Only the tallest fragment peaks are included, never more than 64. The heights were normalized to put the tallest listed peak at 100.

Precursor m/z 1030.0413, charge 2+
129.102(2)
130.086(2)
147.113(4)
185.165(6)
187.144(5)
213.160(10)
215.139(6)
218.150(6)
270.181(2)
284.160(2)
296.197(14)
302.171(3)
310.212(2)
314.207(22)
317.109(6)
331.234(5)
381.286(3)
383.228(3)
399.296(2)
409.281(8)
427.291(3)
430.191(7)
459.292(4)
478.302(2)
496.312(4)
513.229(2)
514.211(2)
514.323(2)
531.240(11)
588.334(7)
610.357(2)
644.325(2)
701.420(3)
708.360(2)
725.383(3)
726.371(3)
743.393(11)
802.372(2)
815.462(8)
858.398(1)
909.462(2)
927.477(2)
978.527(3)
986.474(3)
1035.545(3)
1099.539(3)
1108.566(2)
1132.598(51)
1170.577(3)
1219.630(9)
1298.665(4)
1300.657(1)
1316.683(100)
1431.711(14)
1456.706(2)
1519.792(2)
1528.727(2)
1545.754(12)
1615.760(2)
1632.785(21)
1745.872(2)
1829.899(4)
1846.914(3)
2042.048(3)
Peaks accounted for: [(147.113, "y1"), (218.150, "y2"), (331.234, "y3"), (459.292, "y4"), (588.334, "y5"), (701.420, "y6"), (815.462, "y7"), (978.527, "y8"), (1035.545, "y9"), (1132.598, "y10"), (1219.630, "y11"), (1316.683, "y12"), (1431.711, "y13"), (1545.754, "y14"), (1632.785, "y15"), (1745.872, "y16"), (1846.914, "y17"), (213.160, "b2"), (314.207, "b3"), (427.291, "b4"), (514.323, "b5"), (743.393, "b7"), (927.477, "b9"), (129.102, "y1-H2O"), (130.086, "y1-NH3"), (1298.665, "y12-H2O"), (1528.727, "y14-NH3"), (1615.760, "y15-NH3"), (1829.899, "y17-NH3"), (296.197, "b3-H2O"), (409.281, "b4-H2O"), (496.312, "b5-H2O"), (610.357, "b6-H2O"), (725.383, "b7-H2O"), (726.371, "b7-NH3"), (909.462, "b9-H2O"), (185.165, "a2"), (399.296, "a4"), (187.144, "int LT-CO"), (215.139, "int LT"), (284.160, "int TLS-H2O"), (302.171, "int TLS"), (317.109, "int SND"), (430.191, "int LSND")]
Sequence: VLTLSNDPSPGYNIEQLAK 99%
Calculated mass: 2058.0633 Da
Precursor mass error: +2.3 ppm
Bond coverage: 17 of 18
Order taken from the database: V1-L2

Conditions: The sample derives from Nicotiana benthamiana. Recorded for this sample: material: leaf nuclear fractions and isolated Cajal bodies; extract: fluorescence-activated sorted nuclei and particles, crosslink reversed; method: label-free, Orbitrap Exploris 480, top20 HCD; pooled peak list. Peptides were produced with trypsin as the protease. Fragment peaks have been charge-reduced to 1+ wherever their charge could be determined.